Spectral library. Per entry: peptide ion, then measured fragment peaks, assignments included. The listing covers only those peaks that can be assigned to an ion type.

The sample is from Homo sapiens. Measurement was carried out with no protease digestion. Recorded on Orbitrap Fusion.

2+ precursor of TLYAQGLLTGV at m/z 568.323
84.045 8 immonium Q-NH3
86.097 100 immonium L/I
101.072 8 immonium Q
118.088 22 y1
136.077 57 immonium Y
159.078 13 internal-TG
175.110 51 y2
187.146 45 a2
215.142 27 b2
276.159 44 y3
378.207 14 b3
389.245 24 y4
449.245 8 b4
559.357 8 y6
577.306 12 b5
616.311 7 b6-H2O
687.412 13 y7
729.402 17 b7-H2O
747.412 49 b7
842.486 20 b8-H2O
860.498 48 b8
903.507 8 y9-H2O
921.509 7 y9
943.537 12 b9-H2O
961.545 45 b9
1000.553 35 b10-H2O
1018.565 9 b10
Confidence: very high

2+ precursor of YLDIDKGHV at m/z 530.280
84.081 4 immonium K-NH3
86.097 16 immonium L/I
110.072 8 immonium H
136.077 39 immonium Y
249.162 18 a2
255.147 3 y2
277.157 3 b2
312.169 4 y3
392.185 3 b3
440.266 3 y4
555.294 5 y5
668.378 5 y6
783.406 26 y7
896.490 4 y8
942.474 2 b8
1059.551 100 parent
Confidence: very high

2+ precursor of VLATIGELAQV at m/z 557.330
84.045 25 immonium E-H2O
86.097 100 immonium L/I
101.072 22 immonium Q
102.056 11 immonium E
118.087 56 y1
157.135 12 internal-LA-CO
185.130 9 internal-LA
185.166 49 a2
187.072 6 internal-GE
200.105 19 internal-AQ
213.162 42 b2
228.136 38 y2-H2O
229.120 43 y2-NH3
243.136 7 internal-EL
246.147 32 y2
284.199 13 b3
300.158 24 y3-NH3
317.184 15 y3
367.237 20 b4-H2O
371.195 7 internal-GELA
385.248 20 b4
413.242 8 y4-NH3
430.270 20 y4
480.323 21 b5-H2O
498.333 26 b5
616.338 31 y6
666.388 38 b7-H2O
684.398 39 b7
729.417 12 y7
779.473 30 b8-H2O
797.484 39 b8
830.468 16 y8
850.510 28 b9-H2O
868.522 91 b9
901.505 16 y9
978.572 7 b10-H2O
996.580 65 b10
Confidence: very high

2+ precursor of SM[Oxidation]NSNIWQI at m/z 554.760
84.045 9 immonium Q-NH3
86.097 100 immonium L/I
101.072 8 immonium Q
132.103 15 y1
159.093 36 immonium W
242.153 16 y2-H2O
243.136 9 y2-NH3
260.163 14 y2
429.215 5 y3-NH3
446.244 15 y3
550.199 7 b5
645.271 6 b6-H2O
646.258 14 b6-NH3
663.283 61 b6
832.337 11 b7-NH3
849.364 25 b7
977.424 36 b8
Confidence: very high